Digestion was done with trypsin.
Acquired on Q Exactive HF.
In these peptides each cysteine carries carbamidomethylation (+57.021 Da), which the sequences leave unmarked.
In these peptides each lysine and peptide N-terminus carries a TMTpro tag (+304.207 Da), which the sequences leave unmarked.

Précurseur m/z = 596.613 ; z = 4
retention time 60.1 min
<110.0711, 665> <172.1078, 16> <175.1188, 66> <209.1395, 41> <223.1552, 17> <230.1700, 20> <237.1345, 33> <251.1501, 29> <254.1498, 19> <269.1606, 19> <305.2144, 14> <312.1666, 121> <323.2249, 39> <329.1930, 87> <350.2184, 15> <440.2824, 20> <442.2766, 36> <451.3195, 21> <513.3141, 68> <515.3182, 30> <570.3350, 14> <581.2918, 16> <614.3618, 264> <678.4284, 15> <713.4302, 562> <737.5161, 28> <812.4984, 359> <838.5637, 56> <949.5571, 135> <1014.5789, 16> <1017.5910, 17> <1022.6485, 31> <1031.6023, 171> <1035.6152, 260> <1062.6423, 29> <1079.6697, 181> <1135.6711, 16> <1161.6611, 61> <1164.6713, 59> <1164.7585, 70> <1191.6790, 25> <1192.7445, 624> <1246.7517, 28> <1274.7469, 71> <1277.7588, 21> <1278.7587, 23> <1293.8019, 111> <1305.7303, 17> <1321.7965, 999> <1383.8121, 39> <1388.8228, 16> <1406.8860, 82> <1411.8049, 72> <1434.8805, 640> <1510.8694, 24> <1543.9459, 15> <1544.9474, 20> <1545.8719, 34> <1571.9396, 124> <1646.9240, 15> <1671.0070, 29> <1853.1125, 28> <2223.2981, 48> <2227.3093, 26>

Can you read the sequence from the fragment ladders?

Precursor: m/z 596.613; charge: 4+; neutral mass: 2382.423 Da.

y series, reading in from the C-terminus, initial value water plus a proton (19.018):
y1 175.1188: +156.1010 = R
y3 329.1930: +154.0742 = perhaps G + P (order unknown)
y4 442.2766: +113.0836 = L/I
y5 513.3141: +71.0375 = A
y6 614.3618: +101.0477 = T
y7 713.4302: +99.0684 = V
y8 812.4984: +99.0682 = V
y9 949.5571: +137.0587 = H
y10 1062.6423: +113.0852 = L/I
y11 1191.6790: +129.0367 = E
y ion 1545.8719: +354.1929 = a gap (residues unknown)
y ion 1646.9240: +101.0521 = T
Whole peptide (MH+) minus the last y ion: 736.51 = K(+304.21) with the terminal +304.21

b ions, from the N-terminus, starting at a proton (1.007):
b1 737.5161: +736.5088 = K(+304.21) with the terminal +304.21
b2 838.5637: +101.0476 = T
b4 1022.6485: +184.0848 = perhaps P + S (order unknown)
b5 1079.6697: +57.0212 = G
b6 1192.7445: +113.0748 = L/I
b7 1321.7965: +129.0520 = E
b8 1434.8805: +113.0840 = L/I
b9 1571.9396: +137.0591 = H
b10 1671.0070: +99.0674 = V

The steps fix KT<gap 184.0848>GLELHVVTAL<gap 154.0742>R, where a mass stands for residues that they leave open. Leu and Ile weigh the same, so both are written L.

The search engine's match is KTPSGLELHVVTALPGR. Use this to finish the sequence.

184.0848 = PS (calculated 184.085)
154.0742 = PG (calculated 154.074)
The whole peptide comes to 2382.424 Da, against 2382.423 measured.

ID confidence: secure, 99%
Fragment matches:
m/z 110.0711: H immonium
m/z 175.1188: y1
m/z 209.1395: internal-HV-CO
m/z 223.1552: internal-LH-CO
m/z 237.1345: internal-HV
m/z 251.1501: internal-LH
m/z 305.2144: whole tag
m/z 312.1666: y3-NH3
m/z 329.1930: y3
m/z 350.2184: internal-LHV
m/z 442.2766: y4
m/z 513.3141: y5
m/z 614.3618: y6
m/z 713.4302: y7
m/z 737.5161: b1
m/z 812.4984: y8
m/z 838.5637: b2
m/z 949.5571: y9
m/z 1022.6485: b4
m/z 1062.6423: y10
m/z 1079.6697: b5
m/z 1164.7585: a6
m/z 1191.6790: y11
m/z 1192.7445: b6
m/z 1293.8019: a7
m/z 1321.7965: b7
m/z 1406.8860: a8
m/z 1434.8805: b8
m/z 1543.9459: a9
m/z 1544.9474: a9 M+1
m/z 1545.8719: y15
m/z 1571.9396: b9
m/z 1646.9240: y16
m/z 1671.0070: b10
m/z 1853.1125: b12-H2O